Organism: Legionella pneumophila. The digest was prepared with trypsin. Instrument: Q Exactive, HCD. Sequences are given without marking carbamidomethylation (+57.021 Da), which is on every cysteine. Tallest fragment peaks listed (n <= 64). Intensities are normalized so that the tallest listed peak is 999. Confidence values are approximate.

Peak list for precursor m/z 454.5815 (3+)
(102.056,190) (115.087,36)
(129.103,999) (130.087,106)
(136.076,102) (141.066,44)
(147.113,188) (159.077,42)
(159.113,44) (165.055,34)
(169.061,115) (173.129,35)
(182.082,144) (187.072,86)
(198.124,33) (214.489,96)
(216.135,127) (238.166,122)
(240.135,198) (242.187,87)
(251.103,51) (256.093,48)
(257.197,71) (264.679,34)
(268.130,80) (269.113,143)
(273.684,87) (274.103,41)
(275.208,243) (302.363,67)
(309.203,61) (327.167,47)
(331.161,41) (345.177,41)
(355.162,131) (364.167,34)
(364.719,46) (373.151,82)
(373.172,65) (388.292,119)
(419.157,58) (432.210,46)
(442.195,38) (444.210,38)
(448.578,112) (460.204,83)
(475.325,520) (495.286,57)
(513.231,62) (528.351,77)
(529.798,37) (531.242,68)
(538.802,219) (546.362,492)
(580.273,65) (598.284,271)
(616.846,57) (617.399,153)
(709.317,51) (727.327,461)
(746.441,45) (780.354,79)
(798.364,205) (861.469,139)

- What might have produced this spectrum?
    EGVSKDEAASIKK	99%

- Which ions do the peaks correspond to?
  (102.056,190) [a1] (115.087,36) [unknown]
(129.103,999) [y1-18] (130.087,106) [y1-17]
(136.076,102) [unknown] (141.066,44) [unknown]
(147.113,188) [y1] (159.077,42) [a2]
(159.113,44) [unknown] (165.055,34) [unknown]
(169.061,115) [b2-18] (173.129,35) [unknown]
(182.082,144) [unknown] (187.072,86) [b2]
(198.124,33) [int(SK-18)] (214.489,96) [unknown]
(216.135,127) [int(SK)] (238.166,122) [y4^2]
(240.135,198) [unknown] (242.187,87) [int(IK)]
(251.103,51) [unknown] (256.093,48) [unknown]
(257.197,71) [y2-18] (264.679,34) [y5-18^2]
(268.130,80) [b3-18] (269.113,143) [unknown]
(273.684,87) [y5^2] (274.103,41) [unknown]
(275.208,243) [y2] (302.363,67) [unknown]
(309.203,61) [y6^2] (327.167,47) [unknown]
(331.161,41) [int(SKD)] (345.177,41) [a4]
(355.162,131) [b4-18] (364.167,34) [b7-18^2]
(364.719,46) [y7-18^2] (373.151,82) [unknown]
(373.172,65) [b4] (388.292,119) [y3]
(419.157,58) [unknown] (432.210,46) [unknown]
(442.195,38) [unknown] (444.210,38) [b9^2]
(448.578,112) [precursor-18^3] (460.204,83) [int(SKDE)]
(475.325,520) [y4] (495.286,57) [y9^2]
(513.231,62) [unknown] (528.351,77) [y5-18]
(529.798,37) [y10-18^2] (531.242,68) [unknown]
(538.802,219) [y10^2] (546.362,492) [y5]
(580.273,65) [unknown] (598.284,271) [b6-18]
(616.846,57) [y12^2] (617.399,153) [y6]
(709.317,51) [unknown] (727.327,461) [b7-18]
(746.441,45) [y7] (780.354,79) [unknown]
(798.364,205) [b8-18] (861.469,139) [y8]

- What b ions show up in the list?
  b2, b4 and b9.

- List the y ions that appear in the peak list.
  y1, y2, y3, y4, y5, y6, y7, y8, y9, y10 and y12.

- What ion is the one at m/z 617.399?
  The m/z 617.399 peak is y6, meaning the last 6 residues (AASIKK), charge 1+.

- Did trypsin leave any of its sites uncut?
  missed=2; after K5 and K12.